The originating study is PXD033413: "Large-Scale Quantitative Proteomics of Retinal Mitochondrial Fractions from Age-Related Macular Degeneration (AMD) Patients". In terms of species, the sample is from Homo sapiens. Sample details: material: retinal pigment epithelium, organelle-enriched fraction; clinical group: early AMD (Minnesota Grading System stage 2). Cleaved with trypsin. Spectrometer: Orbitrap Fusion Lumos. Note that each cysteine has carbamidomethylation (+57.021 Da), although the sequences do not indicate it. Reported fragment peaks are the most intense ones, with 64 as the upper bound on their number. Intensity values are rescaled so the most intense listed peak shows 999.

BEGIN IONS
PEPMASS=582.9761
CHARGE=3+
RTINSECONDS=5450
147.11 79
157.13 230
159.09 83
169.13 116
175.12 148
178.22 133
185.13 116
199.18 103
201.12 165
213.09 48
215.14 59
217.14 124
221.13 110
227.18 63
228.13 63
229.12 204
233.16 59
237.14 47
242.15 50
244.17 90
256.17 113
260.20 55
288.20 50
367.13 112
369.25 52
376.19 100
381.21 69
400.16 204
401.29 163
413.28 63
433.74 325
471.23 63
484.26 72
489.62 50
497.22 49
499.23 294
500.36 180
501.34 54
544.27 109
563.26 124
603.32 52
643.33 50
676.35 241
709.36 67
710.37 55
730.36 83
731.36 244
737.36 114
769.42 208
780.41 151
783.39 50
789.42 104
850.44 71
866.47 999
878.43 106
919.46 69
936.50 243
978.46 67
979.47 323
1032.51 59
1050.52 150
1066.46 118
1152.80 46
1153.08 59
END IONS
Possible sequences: {"FDHVPLATPN[-17.0265]GDVLIR": 0.70, "something unlisted": 0.30}
Neutral mass: 1745.906 Da
Fragment matches: 175.12 y1, 288.20 y2, 367.13 PN[-17.0265]GD internal, 400.16 b3, 401.29 y3, 433.74 y8(2+), 471.23 a4, 484.26 y9(2+), 499.23 b4, 500.36 y4, 709.36 b6, 730.36 b14(2+), 769.42 y7, 780.41 b7, 866.47 y8